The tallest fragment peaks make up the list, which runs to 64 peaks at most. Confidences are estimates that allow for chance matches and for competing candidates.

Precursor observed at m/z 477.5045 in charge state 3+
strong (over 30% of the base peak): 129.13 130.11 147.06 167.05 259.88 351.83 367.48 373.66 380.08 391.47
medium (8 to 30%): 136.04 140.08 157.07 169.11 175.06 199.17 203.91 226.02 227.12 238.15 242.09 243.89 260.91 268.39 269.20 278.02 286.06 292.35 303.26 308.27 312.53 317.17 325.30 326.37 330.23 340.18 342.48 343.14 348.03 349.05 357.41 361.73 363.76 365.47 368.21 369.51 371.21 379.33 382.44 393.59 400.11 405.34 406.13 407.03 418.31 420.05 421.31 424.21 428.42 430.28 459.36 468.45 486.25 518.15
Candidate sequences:
1. ERSS[Phospho]S[Phospho]AS[Phospho]PELK, 40%
2. ERS[Phospho]SS[Phospho]AS[Phospho]PELK, 30%
3. ERS[Phospho]S[Phospho]SAS[Phospho]PELK, 25%
Positional isomers that this scan does not fully resolve.
Protein's organism: Mus musculus | Observed mass: 1429.492 Da
Matched peaks for the leading candidate:
mz,ion
129.13,y1-H2O
147.06,y1
259.88,y2
286.06,b2
486.25,y4

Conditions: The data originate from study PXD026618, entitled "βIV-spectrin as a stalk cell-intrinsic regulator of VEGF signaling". This one is from Mus musculus. Sample conditions: material: endothelial cells; extract: phosphopeptide enrichment, TiO2. The mass spectrometer was Orbitrap Fusion Lumos. Fragment masses are of low resolution, good to about 0.5 m/z.